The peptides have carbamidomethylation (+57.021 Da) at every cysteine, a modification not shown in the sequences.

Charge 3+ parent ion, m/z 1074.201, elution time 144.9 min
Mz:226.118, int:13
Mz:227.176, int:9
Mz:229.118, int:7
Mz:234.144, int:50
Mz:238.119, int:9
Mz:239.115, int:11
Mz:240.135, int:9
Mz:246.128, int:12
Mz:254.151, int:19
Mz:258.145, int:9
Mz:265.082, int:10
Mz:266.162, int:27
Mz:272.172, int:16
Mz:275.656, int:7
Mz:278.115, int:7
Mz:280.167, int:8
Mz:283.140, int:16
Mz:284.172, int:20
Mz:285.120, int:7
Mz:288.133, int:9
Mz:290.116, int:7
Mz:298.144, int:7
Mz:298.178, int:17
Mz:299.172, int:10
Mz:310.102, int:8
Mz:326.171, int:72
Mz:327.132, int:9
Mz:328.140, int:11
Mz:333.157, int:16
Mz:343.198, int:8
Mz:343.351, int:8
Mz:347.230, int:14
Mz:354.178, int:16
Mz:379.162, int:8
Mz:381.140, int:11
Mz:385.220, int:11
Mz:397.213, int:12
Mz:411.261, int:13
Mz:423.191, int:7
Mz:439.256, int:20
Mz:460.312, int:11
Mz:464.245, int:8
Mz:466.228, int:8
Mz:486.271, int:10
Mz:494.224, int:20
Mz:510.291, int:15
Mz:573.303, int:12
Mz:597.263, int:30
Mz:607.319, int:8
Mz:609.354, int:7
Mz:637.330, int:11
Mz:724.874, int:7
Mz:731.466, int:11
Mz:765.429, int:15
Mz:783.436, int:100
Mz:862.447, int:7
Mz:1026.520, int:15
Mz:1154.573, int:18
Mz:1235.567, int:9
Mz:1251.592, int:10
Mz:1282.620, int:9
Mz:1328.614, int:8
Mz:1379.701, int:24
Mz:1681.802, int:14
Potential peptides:
1. ANPDLLAVGYGSYAFGSGTPGAGAAGDPLSTTHK 90%
Mods: none
Calculated monoisotopic mass: 3219.5473 Da
Share of listed intensity explained: 56%
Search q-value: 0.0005
Protein: Dynein axonemal intermediate chain 4 (BOP5, Q5XPS1)
Protein's organism: Chlamydomonas reinhardtii
Measured neutral mass: 3219.581 Da
Order not fixed by the main ion series: A1-P3, D4-F15, G16-T19, G21-A22, G23-A24, A25-D27, P28-L29, H33-K34
Fragment ions:
Mz:226.118, int:13, ann:int. PGA
Mz:227.176, int:9, ann:?
Mz:229.118, int:7, ann:?
Mz:234.144, int:50, ann:?
Mz:238.119, int:9, ann:?
Mz:239.115, int:11, ann:?
Mz:240.135, int:9, ann:?
Mz:246.128, int:12, ann:?
Mz:254.151, int:19, ann:?
Mz:258.145, int:9, ann:?
Mz:265.082, int:10, ann:?
Mz:266.162, int:27, ann:y2-H2O
Mz:272.172, int:16, ann:?
Mz:275.656, int:7, ann:?
Mz:278.115, int:7, ann:int. GYG
Mz:280.167, int:8, ann:int. PLS-H2O
Mz:283.140, int:16, ann:b3
Mz:284.172, int:20, ann:y2
Mz:285.120, int:7, ann:?
Mz:288.133, int:9, ann:?
Mz:290.116, int:7, ann:?
Mz:298.144, int:7, ann:?
Mz:298.178, int:17, ann:int. PLS
Mz:299.172, int:10, ann:?
Mz:310.102, int:8, ann:?
Mz:326.171, int:72, ann:int. PDL
Mz:327.132, int:9, ann:int. NPD
Mz:328.140, int:11, ann:?
Mz:333.157, int:16, ann:?
Mz:343.198, int:8, ann:?
Mz:343.351, int:8, ann:?
Mz:347.230, int:14, ann:?
Mz:354.178, int:16, ann:int. PGAGA
Mz:379.162, int:8, ann:int. GSYA
Mz:381.140, int:11, ann:b4-NH3
Mz:385.220, int:11, ann:y3
Mz:397.213, int:12, ann:?
Mz:411.261, int:13, ann:?
Mz:423.191, int:7, ann:?
Mz:439.256, int:20, ann:int. PDLL
Mz:460.312, int:11, ann:?
Mz:464.245, int:8, ann:?
Mz:466.228, int:8, ann:?
Mz:486.271, int:10, ann:y4
Mz:494.224, int:20, ann:b5-NH3
Mz:510.291, int:15, ann:int. PDLLA
Mz:573.303, int:12, ann:y5
Mz:597.263, int:30, ann:?
Mz:607.319, int:8, ann:b6-NH3
Mz:609.354, int:7, ann:?
Mz:637.330, int:11, ann:int. PLSTTH
Mz:724.874, int:7, ann:?
Mz:731.466, int:11, ann:?
Mz:765.429, int:15, ann:y7-H2O
Mz:783.436, int:100, ann:y7
Mz:862.447, int:7, ann:?
Mz:1026.520, int:15, ann:y10
Mz:1154.573, int:18, ann:y12
Mz:1235.567, int:9, ann:?
Mz:1251.592, int:10, ann:?
Mz:1282.620, int:9, ann:y14
Mz:1328.614, int:8, ann:?
Mz:1379.701, int:24, ann:y15
Mz:1681.802, int:14, ann:y19

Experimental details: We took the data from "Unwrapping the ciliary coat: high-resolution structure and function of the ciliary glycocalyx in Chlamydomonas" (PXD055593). The sample originates from Chlamydomonas reinhardtii. Conditions of this sample: strain: M32; genotype: wild type; material: isolated cilia. Protein cleavage by trypsin. Measured on Q Exactive HF (HCD).